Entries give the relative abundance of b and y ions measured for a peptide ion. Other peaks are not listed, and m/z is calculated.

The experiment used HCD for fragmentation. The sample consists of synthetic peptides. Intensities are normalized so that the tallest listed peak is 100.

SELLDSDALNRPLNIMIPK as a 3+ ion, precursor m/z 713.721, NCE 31
147.113=9 <y1>
217.082=100 <b2>
244.166=86 <y2>
330.166=56 <b3>
357.250=9 <y3>
443.250=6 <b4>
598.353=4 <y10(2+)>
654.895=4 <y11(2+)>
690.413=13 <y12(2+)>
715.417=7 <y6>
747.927=11 <y13(2+)>
791.443=34 <y14(2+)>
826.436=5 <b15(2+)>
848.956=97 <y15(2+)>
905.498=67 <y16(2+)>
962.040=45 <y17(2+)>

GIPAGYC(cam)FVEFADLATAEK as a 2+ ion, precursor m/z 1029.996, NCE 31
147.113=10 <y1>
171.113=5 <b2>
268.166=21 <b3>
276.155=9 <y2>
339.203=11 <b4>
347.193=14 <y3>
396.224=17 <b5>
448.240=23 <y4>
519.277=22 <y5>
559.287=25 <b6>
632.361=28 <y6>
719.318=8 <b7>
747.388=20 <y7>
818.425=23 <y8>
866.387=10 <b8>
944.943=100 <y17(2+)>
965.494=35 <y9>
1094.536=62 <y10>
1193.605=33 <y11>
1340.673=38 <y12>
1500.704=52 <y13>
1663.767=16 <y14>
1720.789=30 <y15>
1791.826=6 <y16>

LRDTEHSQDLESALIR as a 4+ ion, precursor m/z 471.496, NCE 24
175.119=4 <y1>
201.147=4 <y3(2+)>
236.666=2 <y4(2+)>
280.182=5 <y5(2+)>
288.203=19 <y2>
361.500=3 <b9(3+)>
376.688=1 <b6(2+)>
401.287=38 <y3>
420.204=1 <b7(2+)>
471.220=5 <b12(3+)>
472.324=22 <y4>
484.233=5 <b8(2+)>
541.747=100 <b9(2+)>
559.356=48 <y5>
598.289=45 <b10(2+)>
615.310=2 <b5>
662.810=36 <b11(2+)>
688.399=7 <y6>
706.326=12 <b12(2+)>
741.845=3 <b13(2+)>
752.369=2 <b6>
839.401=1 <b7>

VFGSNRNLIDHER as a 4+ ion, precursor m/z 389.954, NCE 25
175.119=6 <y1>
221.114=11 <y3(2+)>
247.144=5 <b2>
278.627=6 <y4(2+)>
304.162=5 <y2>
304.166=5 <b3>
335.169=4 <y5(2+)>
388.196=1 <b7(2+)>
391.711=2 <y6(2+)>
418.550=5 <y10(3+)>
418.551=5 <b11(3+)>
437.557=100 <y11(3+)>
441.220=32 <y3>
448.733=1 <y7(2+)>
486.580=90 <y12(3+)>
526.783=1 <y8(2+)>
556.247=67 <y4>
583.805=7 <y9(2+)>
627.321=24 <y10(2+)>
627.323=24 <b11(2+)>
655.832=62 <y11(2+)>
669.331=17 <y5>
782.416=1 <y6>
896.458=1 <y7>

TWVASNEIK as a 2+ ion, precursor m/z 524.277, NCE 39
147.113=19 <y1>
260.197=32 <y2>
288.134=100 <b2>
387.203=4 <b3>
389.239=9 <y3>
458.240=1 <b4>
503.282=12 <y4>
590.314=28 <y5>
661.352=61 <y6>
760.420=75 <y7>
946.499=1 <y8>

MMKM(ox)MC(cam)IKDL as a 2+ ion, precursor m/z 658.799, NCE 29
247.129=20 <y2>
263.088=23 <b2>
375.224=55 <y3>
488.308=14 <y4>
527.758=48 <y8(2+)>
593.251=100 <b9(2+)>
926.414=21 <y7>
942.374=49 <b7>
1054.509=40 <y8>
1185.550=16 <y9>

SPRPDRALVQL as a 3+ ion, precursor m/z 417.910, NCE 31
132.102=29 <y1>
341.193=4 <b3>
355.191=15 <b6(2+)>
390.709=27 <b7(2+)>
438.246=2 <b4>
447.251=100 <b8(2+)>
496.785=72 <b9(2+)>
553.273=5 <b5>
560.815=33 <b10(2+)>
780.411=3 <b7>
893.495=5 <b8>
992.564=3 <b9>